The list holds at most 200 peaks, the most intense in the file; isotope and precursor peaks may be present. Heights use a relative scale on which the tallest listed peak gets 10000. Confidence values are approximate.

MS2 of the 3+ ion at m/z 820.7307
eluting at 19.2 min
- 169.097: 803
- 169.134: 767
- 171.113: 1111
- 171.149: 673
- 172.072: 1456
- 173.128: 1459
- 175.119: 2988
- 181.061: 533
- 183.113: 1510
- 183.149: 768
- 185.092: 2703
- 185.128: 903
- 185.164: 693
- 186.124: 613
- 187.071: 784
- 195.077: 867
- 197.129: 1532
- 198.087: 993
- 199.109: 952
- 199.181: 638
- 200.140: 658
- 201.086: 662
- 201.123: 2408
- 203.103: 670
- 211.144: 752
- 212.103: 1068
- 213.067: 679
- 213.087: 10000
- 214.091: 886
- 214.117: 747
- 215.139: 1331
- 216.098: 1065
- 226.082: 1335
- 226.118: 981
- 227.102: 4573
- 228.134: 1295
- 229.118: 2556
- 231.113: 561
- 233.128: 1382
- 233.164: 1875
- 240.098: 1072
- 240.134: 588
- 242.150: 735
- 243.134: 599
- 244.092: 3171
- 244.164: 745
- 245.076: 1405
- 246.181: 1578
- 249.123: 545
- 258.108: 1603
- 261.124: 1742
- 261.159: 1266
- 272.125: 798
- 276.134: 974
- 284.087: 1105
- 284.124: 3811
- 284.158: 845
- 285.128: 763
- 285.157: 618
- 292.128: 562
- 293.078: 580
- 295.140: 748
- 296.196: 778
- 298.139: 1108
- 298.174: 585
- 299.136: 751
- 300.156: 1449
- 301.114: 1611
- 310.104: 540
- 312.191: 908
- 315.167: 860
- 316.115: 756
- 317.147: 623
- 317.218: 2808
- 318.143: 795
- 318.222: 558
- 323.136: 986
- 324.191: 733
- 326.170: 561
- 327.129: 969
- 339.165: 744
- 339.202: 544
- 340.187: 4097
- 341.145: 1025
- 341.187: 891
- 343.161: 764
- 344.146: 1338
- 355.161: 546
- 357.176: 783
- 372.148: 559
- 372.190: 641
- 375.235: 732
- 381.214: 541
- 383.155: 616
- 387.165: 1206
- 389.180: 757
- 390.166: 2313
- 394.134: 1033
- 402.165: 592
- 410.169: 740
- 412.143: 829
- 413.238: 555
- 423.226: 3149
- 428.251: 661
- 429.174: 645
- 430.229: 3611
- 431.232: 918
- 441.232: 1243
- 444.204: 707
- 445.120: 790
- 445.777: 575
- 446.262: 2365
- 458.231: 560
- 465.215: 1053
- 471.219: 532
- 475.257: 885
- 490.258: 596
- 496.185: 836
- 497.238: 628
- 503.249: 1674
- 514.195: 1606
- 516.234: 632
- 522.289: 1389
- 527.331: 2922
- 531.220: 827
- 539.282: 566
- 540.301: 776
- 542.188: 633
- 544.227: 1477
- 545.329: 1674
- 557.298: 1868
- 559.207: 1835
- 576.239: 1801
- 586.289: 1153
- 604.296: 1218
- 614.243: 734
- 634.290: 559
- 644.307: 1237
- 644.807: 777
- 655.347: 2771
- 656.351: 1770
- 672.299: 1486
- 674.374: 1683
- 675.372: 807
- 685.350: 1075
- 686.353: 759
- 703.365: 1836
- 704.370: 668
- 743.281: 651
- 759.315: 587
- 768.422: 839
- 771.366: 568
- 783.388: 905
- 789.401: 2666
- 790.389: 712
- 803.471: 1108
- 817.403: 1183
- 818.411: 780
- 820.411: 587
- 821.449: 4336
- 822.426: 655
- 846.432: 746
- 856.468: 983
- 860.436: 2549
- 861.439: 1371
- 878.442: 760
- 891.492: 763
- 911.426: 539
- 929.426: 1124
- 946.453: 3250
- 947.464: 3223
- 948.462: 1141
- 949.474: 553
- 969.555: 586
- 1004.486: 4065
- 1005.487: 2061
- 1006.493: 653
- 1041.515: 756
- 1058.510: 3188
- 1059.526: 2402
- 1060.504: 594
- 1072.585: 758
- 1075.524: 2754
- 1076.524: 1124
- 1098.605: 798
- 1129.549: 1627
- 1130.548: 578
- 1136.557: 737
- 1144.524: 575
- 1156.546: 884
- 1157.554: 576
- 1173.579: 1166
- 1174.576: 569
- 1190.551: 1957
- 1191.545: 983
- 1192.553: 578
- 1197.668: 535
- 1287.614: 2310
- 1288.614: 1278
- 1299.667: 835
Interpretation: YPEITVNELNPDAGSADEVEAVK (confidence 99%)
PTMs: none; Error: -0.0 ppm; Matched intensity: 40%; Bonds covered: 19 of 22; Neutral mass: 2459.170 Da; Residues the ladder does not order: Y1-P2, G14-S15, V22-K23
Explained peaks:
198.087  AGS-H2O internal
216.098  AGS internal
233.128  a2
244.092  DAG internal
246.181  y2
261.124  b2
284.124  PDA internal
285.128  PDA internal 13C
300.156  VEA internal
315.167  TVN internal
316.115  ADE internal
317.218  y3
318.222  y3 13C
327.129  NPD internal
339.165  NEL-H2O internal
340.187  PEI internal
341.145  PDAG internal
341.187  PEI internal 13C
343.161  VNE internal
344.146  DEV internal
357.176  NEL internal
390.166  b3
428.251  y4-H2O
441.232  PEIT internal
446.262  y4
471.219  NELN internal
475.257  a4
503.249  b4
540.301  PEITV internal
545.329  y5
586.289  b5-H2O
604.296  b5
644.307  y13^2
644.807  y13^2 13C
674.374  y6
675.372  a6
685.350  b6-H2O
686.353  b6-H2O 13C
703.365  b6
704.370  b6 13C
789.401  y7
817.403  b7
818.411  b7 13C
860.436  y8
861.439  y8 13C
929.426  b8-NH3
946.453  b8
947.464  b8 13C
948.462  b8 13C2
949.474  b8 13C3
1004.486  y10
1005.487  y10 13C
1006.493  y10 13C2
1041.515  b9-H2O
1058.510  y11-NH3
1059.526  b9
1075.524  y11
1076.524  y11 13C
1156.546  b10-NH3
1157.554  b10-NH3 13C
1173.579  b10
1174.576  b10 13C
1190.551  y12
1191.545  y12 13C
1192.553  y12 13C2
1287.614  y13
1288.614  y13 13C

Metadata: Enzyme used for proteolysis: trypsin. Instrument = Q Exactive; fragmentation = HCD.